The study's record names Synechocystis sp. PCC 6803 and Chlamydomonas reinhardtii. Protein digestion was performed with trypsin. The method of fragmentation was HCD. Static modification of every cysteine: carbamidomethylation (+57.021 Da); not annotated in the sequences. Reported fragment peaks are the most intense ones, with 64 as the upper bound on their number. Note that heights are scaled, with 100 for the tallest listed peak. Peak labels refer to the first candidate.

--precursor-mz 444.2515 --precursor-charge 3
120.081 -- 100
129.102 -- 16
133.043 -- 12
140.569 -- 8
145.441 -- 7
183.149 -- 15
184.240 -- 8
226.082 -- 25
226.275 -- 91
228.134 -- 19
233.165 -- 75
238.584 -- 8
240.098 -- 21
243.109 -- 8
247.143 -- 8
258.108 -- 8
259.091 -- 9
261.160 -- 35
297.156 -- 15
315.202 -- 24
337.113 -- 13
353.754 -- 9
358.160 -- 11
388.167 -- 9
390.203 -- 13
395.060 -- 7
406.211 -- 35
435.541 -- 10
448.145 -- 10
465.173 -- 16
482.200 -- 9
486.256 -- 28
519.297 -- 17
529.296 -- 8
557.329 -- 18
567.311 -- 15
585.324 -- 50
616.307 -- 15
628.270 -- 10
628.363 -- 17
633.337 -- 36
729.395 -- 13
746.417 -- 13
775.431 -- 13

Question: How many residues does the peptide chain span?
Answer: Peptide length = 11 residues.

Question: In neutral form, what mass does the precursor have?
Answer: Neutral mass: 1329.733 Da; formula: (m/z − 1.00728) × 3.

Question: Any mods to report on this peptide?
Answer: No, none.

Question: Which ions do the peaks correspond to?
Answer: y(1)-H2O at 129.10 | C(cam) immonium at 133.04 | int(VEE) at 358.16 | int(NLC) at 388.17 | y(3) at 406.21 | b(4) at 486.26 | y(4) at 519.30 | a(5) at 557.33 | b(5)-H2O at 567.31 | b(5) at 585.32 | y(5)-NH3 at 616.31 | y(5) at 633.34 | y(6)-NH3 at 729.40 | y(6) at 746.42

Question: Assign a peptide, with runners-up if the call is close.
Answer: KVEEVLNLCVK
Match probability: 99%
Competing matches: -

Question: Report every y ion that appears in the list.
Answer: y3, y4, y5 and y6.

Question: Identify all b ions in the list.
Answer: b4 and b5.

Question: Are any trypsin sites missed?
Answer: Yes: after K1 (1 in all).

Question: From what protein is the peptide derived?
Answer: phosphopyruvate hydratase (CHLRE_12g513200v5, A8JH98, Chlamydomonas reinhardtii), residues 15 to 25.